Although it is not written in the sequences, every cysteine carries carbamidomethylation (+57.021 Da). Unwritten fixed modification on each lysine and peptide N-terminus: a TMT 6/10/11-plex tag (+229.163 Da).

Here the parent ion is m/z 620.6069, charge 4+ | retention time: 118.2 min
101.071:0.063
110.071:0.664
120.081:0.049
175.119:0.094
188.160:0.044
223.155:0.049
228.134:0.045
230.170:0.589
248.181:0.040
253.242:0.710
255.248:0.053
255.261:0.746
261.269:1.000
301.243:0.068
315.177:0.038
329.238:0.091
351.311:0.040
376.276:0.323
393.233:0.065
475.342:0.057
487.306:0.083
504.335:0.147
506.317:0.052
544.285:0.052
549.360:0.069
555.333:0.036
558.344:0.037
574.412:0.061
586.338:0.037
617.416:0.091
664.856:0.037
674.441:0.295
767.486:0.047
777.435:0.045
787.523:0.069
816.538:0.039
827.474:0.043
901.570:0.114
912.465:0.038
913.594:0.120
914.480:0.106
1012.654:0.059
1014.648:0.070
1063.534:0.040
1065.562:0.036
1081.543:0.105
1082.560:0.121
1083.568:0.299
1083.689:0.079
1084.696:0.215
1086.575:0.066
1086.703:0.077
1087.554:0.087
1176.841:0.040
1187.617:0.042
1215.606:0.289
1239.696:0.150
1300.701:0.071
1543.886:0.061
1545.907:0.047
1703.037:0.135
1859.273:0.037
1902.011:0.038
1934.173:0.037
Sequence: RSDLEEQQLHLNIGLQK
Confidence: 99%
Modifications: only the fixed ones
Elemental formula: C102[13C]8H185N29[15N]2O33
Theoretical neutral mass: 2478.3960 Da
Precursor mass error: +1.0 ppm
Matched intensity: 35%
Cleavages seen: 10 of 16
From protein: Dynein heavy chain 1, cytosolic (MGAL_10B028898, A0A8B6BRE7)
Taxon: Mytilus galloprovincialis
Observed mass: 2478.398 Da
Order not fixed by the main ion series: R1-Q7
Labelled peaks: imm. Q = 101.071 | imm. H = 110.071 | intact tag = 230.170 | y_1 = 376.276 | y_2-NH3 = 487.306 | y_2 = 504.335 | b_7(2+) = 544.285 | y_3 = 617.416 | b_9(2+) = 664.856 | y_4 = 674.441 | y_5 = 787.523 | y_6 = 901.570 | y_7 = 1014.648 | b_7 = 1087.554 | a_8 = 1187.617 | b_8 = 1215.606

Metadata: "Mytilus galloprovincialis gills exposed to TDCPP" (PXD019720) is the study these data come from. Species of origin: Mytilus galloprovincialis. Sample conditions: run type: fraction series; material: gills; mixed conditions: control, solvent control (acetone) and TDCPP 10 µg/L at 7 and 28 days; extract: high pH reversed-phase peptide fraction; fraction: fraction 5. The protease used was trypsin. Source instrument: LTQ Orbitrap Elite.